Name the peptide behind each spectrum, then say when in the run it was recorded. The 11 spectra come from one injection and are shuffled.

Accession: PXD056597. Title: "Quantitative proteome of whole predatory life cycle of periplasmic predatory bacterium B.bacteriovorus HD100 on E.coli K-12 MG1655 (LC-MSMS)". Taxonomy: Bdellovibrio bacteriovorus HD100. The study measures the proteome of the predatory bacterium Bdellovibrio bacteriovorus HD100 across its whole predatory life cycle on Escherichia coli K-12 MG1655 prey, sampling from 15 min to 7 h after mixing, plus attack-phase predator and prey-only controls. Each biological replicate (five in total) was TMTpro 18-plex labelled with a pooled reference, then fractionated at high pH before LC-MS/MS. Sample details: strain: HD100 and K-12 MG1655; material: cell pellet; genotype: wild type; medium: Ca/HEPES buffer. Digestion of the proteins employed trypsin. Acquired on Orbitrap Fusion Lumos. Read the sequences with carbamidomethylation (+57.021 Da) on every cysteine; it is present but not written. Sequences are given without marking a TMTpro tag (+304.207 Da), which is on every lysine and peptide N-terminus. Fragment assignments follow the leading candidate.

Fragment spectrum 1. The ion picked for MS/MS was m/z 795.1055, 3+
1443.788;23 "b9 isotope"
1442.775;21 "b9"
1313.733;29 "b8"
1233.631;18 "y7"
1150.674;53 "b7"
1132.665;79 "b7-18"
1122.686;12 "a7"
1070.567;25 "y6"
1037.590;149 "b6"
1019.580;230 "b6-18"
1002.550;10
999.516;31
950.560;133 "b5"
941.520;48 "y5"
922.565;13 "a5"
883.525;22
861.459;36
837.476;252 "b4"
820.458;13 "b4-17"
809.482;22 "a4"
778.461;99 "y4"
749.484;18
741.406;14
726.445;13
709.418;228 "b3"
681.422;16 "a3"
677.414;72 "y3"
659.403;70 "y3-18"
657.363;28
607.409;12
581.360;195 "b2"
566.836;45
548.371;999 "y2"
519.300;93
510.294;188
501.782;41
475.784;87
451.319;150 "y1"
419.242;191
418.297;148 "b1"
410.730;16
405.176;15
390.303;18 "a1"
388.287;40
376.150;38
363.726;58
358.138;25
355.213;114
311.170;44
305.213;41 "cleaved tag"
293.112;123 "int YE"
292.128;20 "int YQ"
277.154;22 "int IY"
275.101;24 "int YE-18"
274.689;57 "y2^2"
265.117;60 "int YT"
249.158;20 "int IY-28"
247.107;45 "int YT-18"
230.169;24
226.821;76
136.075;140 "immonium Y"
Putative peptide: LYQQLSIYEYTEPK (99%)
Elution time: 82.2 minutes

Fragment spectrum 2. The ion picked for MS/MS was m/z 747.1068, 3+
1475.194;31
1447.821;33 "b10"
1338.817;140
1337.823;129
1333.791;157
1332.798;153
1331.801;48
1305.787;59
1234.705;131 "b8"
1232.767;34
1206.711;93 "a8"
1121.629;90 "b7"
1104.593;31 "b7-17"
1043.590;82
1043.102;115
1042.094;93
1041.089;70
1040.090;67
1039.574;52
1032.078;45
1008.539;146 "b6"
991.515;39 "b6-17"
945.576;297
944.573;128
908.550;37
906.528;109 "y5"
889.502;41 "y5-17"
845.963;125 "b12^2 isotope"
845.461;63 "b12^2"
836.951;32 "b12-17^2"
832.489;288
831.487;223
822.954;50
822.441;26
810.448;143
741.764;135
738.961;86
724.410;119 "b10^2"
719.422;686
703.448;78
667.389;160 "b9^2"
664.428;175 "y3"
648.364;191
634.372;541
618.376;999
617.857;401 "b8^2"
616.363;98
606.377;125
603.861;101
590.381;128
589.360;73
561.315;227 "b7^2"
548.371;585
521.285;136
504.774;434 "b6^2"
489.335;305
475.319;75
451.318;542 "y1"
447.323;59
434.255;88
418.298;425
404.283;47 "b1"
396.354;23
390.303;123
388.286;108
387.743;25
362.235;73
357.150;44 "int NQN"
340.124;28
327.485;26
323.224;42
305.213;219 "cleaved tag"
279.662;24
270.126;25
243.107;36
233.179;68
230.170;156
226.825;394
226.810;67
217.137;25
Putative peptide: VREGFDLLVNQNVK (99%)
Elution time: 73.8 minutes

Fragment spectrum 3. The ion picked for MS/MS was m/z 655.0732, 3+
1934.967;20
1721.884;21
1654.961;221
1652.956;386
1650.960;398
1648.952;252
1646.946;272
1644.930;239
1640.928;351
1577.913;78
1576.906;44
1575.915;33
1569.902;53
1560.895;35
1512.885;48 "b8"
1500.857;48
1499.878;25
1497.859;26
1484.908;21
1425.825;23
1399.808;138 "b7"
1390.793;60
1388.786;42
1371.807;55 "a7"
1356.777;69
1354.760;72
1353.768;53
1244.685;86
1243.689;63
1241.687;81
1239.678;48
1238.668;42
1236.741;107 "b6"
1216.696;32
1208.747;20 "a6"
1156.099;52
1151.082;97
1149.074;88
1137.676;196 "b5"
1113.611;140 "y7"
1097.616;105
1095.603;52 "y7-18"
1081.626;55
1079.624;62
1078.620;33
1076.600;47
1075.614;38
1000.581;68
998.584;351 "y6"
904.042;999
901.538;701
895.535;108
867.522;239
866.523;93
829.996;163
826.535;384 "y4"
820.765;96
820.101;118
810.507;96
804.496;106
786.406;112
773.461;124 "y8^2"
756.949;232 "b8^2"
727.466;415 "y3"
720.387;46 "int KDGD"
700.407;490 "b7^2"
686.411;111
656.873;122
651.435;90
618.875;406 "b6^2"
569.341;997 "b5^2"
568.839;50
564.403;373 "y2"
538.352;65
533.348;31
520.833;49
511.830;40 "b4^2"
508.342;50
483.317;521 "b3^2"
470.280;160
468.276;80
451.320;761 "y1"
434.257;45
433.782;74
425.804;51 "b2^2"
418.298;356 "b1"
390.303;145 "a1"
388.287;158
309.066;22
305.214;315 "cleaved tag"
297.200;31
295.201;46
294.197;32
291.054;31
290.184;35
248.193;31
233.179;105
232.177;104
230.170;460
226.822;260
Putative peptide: IKDGDVYIK (99%)
Elution time: 61.7 minutes

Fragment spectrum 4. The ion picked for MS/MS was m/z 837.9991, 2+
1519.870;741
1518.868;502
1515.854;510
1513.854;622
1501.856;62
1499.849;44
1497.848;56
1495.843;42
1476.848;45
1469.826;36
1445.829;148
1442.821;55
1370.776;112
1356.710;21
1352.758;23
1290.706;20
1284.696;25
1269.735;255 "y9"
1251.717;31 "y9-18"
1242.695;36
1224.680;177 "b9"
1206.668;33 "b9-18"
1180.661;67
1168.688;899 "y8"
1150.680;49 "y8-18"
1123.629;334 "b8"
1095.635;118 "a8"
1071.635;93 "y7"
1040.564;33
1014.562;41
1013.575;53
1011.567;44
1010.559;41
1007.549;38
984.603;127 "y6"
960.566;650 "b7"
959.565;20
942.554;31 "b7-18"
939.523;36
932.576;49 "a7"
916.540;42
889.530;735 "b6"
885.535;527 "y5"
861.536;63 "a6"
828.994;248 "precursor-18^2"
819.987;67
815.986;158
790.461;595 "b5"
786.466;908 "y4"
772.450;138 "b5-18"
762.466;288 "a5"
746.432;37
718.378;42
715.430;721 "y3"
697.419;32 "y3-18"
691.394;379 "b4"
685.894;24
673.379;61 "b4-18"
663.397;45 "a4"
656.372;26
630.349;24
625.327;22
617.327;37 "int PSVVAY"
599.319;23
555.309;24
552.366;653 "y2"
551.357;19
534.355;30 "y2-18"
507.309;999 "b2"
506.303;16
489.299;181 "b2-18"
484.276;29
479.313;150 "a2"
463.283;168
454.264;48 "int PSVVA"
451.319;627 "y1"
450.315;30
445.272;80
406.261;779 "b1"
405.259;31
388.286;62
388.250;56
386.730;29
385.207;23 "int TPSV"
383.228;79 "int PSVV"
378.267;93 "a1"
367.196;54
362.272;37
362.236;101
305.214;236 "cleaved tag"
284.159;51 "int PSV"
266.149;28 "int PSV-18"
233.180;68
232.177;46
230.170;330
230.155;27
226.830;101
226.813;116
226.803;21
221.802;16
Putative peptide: TTPSVVAYTK (99%)
Elution time: 57.9 minutes

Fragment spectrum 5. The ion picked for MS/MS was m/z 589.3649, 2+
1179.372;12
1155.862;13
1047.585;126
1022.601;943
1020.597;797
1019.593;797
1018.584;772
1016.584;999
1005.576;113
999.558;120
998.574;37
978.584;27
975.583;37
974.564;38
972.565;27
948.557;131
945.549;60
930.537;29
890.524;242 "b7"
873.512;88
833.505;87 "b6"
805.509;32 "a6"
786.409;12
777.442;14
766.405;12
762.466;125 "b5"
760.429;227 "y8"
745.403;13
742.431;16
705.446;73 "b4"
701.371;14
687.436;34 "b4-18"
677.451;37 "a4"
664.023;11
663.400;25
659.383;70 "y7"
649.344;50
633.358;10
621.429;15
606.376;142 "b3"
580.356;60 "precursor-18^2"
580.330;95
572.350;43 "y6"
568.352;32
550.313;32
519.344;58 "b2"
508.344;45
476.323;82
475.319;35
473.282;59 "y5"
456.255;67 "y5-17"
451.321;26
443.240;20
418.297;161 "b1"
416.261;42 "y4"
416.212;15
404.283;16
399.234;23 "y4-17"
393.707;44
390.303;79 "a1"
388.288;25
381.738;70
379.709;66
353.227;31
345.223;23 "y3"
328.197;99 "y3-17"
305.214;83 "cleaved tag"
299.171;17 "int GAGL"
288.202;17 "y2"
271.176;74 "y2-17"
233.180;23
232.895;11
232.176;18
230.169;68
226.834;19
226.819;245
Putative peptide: LTSVGAGLR (99%)
Elution time: 57.8 minutes

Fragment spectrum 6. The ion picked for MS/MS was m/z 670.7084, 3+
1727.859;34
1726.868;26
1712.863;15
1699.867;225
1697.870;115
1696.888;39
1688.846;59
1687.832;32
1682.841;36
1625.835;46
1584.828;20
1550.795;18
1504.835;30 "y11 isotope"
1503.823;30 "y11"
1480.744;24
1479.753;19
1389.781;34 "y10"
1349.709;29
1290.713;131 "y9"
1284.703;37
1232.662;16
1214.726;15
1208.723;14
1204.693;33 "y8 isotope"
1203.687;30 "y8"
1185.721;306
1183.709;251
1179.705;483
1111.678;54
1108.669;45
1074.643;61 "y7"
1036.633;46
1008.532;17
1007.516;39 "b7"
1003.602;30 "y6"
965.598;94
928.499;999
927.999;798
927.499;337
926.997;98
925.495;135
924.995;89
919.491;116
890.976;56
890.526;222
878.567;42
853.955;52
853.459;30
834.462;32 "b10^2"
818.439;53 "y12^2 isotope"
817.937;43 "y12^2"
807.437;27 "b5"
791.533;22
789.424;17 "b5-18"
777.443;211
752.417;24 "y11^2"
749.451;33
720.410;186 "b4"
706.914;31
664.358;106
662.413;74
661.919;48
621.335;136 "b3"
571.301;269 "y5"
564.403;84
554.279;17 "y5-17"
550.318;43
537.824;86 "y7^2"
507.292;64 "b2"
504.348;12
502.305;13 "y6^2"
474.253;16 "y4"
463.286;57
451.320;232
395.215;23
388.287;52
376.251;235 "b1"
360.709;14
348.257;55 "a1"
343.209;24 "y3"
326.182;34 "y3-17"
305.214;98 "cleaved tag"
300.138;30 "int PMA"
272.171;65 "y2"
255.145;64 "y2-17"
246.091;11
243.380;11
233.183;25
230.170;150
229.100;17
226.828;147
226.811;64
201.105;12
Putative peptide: AMNVSEAKPMAPR (99%)
Another precursor seems to contribute: ASSNLIK [z=2] - y1 451.32, b2 463.29, b3 550.32, y2 564.40, b4 664.36, b5 777.44, y4 791.53, y5 878.57, b6 890.53, y6 965.60
Elution time: 52.2 minutes

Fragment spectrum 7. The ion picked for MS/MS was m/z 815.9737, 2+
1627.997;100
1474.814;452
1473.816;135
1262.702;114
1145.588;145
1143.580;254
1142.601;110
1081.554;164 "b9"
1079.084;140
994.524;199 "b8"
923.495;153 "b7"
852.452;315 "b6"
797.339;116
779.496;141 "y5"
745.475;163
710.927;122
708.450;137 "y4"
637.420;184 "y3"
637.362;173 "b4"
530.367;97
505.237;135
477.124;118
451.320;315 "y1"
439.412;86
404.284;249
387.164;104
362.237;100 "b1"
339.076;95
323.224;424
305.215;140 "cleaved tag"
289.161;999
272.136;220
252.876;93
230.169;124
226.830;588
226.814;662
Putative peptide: GGFASQAASVK (99%)
Elution time: 53.6 minutes

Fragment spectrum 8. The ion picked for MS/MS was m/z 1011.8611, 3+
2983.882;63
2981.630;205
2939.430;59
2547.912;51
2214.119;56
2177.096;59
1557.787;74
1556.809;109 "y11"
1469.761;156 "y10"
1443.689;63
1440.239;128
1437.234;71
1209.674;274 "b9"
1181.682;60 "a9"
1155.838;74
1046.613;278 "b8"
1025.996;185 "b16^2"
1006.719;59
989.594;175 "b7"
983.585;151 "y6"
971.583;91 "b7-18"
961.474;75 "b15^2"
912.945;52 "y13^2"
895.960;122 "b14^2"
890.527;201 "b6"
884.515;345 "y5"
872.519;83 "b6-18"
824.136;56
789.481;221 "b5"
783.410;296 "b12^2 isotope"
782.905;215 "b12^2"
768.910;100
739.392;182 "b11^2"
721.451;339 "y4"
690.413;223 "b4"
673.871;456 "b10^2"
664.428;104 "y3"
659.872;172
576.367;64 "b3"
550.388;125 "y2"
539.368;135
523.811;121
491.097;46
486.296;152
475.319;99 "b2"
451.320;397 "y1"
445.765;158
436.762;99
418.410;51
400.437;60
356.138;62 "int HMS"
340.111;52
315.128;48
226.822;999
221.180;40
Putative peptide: GLTNVTVGYHMSPEMEVYGNVK (99%)
Elution time: 75.3 minutes

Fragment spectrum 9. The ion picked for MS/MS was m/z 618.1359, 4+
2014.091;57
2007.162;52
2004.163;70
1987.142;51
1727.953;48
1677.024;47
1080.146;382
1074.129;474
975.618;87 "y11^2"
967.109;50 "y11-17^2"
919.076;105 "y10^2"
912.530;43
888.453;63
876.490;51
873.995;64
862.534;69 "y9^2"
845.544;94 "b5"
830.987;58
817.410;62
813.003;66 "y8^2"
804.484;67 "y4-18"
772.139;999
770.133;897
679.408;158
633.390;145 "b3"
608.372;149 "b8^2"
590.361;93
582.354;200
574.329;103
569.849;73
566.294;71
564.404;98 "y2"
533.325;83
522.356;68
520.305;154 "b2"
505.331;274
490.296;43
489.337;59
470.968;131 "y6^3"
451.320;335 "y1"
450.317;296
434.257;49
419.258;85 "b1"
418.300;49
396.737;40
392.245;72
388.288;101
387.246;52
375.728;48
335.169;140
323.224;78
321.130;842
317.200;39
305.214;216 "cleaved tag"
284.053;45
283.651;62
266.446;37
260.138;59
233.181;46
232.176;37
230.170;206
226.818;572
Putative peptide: NTIIVVDRKEELK (99%)
Elution time: 61.0 minutes

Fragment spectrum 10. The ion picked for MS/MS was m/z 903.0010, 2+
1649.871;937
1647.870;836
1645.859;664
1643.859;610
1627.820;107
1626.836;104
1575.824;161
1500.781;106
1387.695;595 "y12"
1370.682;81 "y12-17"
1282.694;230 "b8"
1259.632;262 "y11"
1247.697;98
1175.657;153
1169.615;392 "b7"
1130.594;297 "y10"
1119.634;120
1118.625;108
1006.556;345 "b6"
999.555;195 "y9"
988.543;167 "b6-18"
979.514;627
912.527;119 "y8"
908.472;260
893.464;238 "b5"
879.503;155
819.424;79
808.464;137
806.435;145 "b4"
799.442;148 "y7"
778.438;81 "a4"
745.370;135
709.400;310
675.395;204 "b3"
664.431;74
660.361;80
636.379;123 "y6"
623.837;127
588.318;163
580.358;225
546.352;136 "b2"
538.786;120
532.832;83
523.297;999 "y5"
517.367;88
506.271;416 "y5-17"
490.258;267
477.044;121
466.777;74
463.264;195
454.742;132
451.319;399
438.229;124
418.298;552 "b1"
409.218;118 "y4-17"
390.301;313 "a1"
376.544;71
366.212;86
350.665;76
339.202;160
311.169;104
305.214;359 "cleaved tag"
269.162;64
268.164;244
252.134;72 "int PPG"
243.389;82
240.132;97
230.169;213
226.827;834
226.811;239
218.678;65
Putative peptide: IQEMSIYIPPGPR (99%)
Elution time: 78.2 minutes

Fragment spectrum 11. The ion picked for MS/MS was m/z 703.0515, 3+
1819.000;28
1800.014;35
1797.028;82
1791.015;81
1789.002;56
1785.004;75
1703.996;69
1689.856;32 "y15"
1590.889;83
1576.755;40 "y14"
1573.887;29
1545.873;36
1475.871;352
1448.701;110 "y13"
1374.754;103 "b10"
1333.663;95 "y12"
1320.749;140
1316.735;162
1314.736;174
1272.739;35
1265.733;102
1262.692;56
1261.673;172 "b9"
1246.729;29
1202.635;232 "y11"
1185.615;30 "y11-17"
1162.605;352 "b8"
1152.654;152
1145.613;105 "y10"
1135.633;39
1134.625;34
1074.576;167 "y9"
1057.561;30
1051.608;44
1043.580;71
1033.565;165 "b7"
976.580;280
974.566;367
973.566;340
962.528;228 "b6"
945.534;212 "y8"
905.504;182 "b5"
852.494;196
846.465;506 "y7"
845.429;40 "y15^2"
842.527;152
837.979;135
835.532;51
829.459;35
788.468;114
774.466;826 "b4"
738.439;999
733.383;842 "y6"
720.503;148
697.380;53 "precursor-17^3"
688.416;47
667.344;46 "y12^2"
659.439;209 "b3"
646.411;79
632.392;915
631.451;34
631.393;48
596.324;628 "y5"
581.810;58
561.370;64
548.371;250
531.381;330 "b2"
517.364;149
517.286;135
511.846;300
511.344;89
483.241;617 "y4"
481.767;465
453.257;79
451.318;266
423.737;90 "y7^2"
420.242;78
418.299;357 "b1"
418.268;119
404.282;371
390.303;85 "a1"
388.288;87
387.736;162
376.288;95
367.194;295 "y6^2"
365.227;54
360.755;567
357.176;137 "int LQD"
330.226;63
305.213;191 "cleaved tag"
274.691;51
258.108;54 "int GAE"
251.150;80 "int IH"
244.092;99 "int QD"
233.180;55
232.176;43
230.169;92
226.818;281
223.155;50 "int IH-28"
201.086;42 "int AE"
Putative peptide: ILQDMGAEVIHLGHNR (99%)
Another precursor seems to contribute: VLDPLLTTDDLRK [z=3] - y1 451.32, b2 517.36, b3 632.39, y3 720.50, y4 835.53, b5 842.53, y6 1051.61, y7 1152.65, y8 1265.73, b9 1272.74, y10 1475.87, y11 1590.89
Elution time: 81.0 minutes